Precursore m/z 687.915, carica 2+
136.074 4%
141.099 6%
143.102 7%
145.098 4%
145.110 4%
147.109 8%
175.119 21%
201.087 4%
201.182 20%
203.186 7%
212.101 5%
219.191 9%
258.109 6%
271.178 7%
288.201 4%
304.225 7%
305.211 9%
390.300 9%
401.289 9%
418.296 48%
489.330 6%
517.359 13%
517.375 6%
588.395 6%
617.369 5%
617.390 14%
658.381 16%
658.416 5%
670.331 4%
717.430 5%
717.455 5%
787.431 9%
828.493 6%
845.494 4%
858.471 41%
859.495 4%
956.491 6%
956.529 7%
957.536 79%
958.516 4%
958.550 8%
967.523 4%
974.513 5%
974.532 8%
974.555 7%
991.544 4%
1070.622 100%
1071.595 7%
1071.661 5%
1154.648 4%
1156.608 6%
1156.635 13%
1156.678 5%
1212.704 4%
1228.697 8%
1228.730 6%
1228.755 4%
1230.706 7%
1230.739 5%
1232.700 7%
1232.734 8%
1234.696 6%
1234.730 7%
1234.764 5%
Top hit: [iTRAQ8plex]-LVAEQELIR
Est. probability: 0.99
Other candidates: n/a
Molecular formula: C54[13C]7H107N16[15N]O18 | Share of listed intensity explained: 60% | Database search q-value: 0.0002 | Source protein: Plectin (PYGM, A0ABI7VTX6) | Protein positions: 2095-2103 | Taxon: Felis catus | Residues whose order the peaks leave open: none
What each peak is: b7-NH3 (1070.622); y8 (957.536); b1 (418.296); y7 (858.471); y1 (175.119); y5 (658.381); b2 (517.359); y3 (401.289); y6 (787.431); whole tag (305.211); a1 (390.300); y2-NH3 (271.178); b6-H2O (956.529); b6 (974.555); b5-NH3 (828.493); b3 (588.395); internal-EQ (258.109); b4 (717.455); y2 (288.201); b5 (845.494); internal-AE (201.087)

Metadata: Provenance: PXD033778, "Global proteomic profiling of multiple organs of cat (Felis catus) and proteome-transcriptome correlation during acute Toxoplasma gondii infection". Taxon: Felis catus. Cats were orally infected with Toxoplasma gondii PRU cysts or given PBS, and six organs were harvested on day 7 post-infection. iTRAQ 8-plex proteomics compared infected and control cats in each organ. Conditions of this sample: time: 7 days post-infection. Protease used: trypsin. Which instrument? TripleTOF 5600.